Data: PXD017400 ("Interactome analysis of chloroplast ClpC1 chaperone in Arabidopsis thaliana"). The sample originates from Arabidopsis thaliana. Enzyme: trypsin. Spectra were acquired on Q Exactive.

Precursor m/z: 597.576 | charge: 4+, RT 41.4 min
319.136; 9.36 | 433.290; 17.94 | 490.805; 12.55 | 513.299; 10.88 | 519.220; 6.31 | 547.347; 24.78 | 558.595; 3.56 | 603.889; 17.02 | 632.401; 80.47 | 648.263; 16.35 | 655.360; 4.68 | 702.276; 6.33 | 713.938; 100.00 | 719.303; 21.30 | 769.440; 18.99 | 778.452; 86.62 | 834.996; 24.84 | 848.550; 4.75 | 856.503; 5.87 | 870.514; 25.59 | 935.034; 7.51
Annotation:
| m/z | ion |
|---|---|
| 433.290 | y7++ |
| 490.805 | y8++ |
| 519.220 | b4 |
| 547.347 | y9++ |
| 603.889 | y10++ |
| 632.401 | y11++ |
| 648.263 | b5 |
| 702.276 | b6-NH3 |
| 713.938 | y12++ |
| 719.303 | b6 |
| 769.440 | y13-H2O++ |
| 778.452 | y13++ |
| 834.996 | y14++ |
| 848.550 | y7-NH3 |
| 870.514 | y15++ |
| 935.034 | y16++ |
Leading candidate: (cam)-FNAEEAIEYGLIDKIVRPPR [moderate, 70%]